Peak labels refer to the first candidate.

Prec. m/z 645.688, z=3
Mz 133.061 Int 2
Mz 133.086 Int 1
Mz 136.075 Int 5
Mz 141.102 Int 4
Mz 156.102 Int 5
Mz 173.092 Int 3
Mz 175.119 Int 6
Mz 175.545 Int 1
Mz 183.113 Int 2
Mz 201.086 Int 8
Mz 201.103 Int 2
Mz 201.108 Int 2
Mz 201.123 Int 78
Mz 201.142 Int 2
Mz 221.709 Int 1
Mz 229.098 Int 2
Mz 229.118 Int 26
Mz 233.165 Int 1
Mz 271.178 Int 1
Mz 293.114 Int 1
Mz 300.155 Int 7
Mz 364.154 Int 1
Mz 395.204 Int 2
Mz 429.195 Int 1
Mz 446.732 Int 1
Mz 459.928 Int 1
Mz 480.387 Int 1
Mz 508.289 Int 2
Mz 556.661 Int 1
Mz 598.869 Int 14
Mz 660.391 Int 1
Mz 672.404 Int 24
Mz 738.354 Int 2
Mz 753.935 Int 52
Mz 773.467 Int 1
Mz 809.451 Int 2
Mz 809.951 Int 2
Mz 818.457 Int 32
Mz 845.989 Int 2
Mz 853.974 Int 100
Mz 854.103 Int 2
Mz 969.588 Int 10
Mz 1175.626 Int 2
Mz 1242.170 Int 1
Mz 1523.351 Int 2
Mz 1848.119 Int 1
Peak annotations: [(175.119, "y1 +R"), (660.391, "y5"), (773.467, "y6 +L"), (969.588, "y8 +PV"), (598.869, "y10²⁺ +AR"), (672.404, "y11²⁺ +F"), (753.935, "y12²⁺ +Y"), (818.457, "y13²⁺ +E"), (853.974, "y14²⁺ +A"), (229.118, "b2 +DI"), (300.155, "b3 +A"), (429.195, "b4 +E"), (271.178, "y2-NH3"), (809.451, "y13-H2O²⁺"), (201.123, "a2"), (173.092, "internal AE-CO"), (201.086, "internal AE"), (293.114, "internal EY"), (136.075, "immonium Y"), (809.951, "y13-H2O²⁺ 13C")]
Likeliest peptide: DIAEYFARPVLQMILR
ID confidence: 99%
Could also be: none
Formula: C89H143N23O23S; Calculated monoisotopic mass: 1934.0448 Da; Bond coverage: 9 of 15

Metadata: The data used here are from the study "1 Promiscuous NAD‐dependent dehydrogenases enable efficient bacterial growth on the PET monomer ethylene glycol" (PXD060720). Material from Paracoccus denitrificans SD1 was analysed. The sample: material: cells. Peptides were produced with trypsin as the protease. Fragmentation was carried out by HCD, with Orbitrap Exploris 480 as the instrument.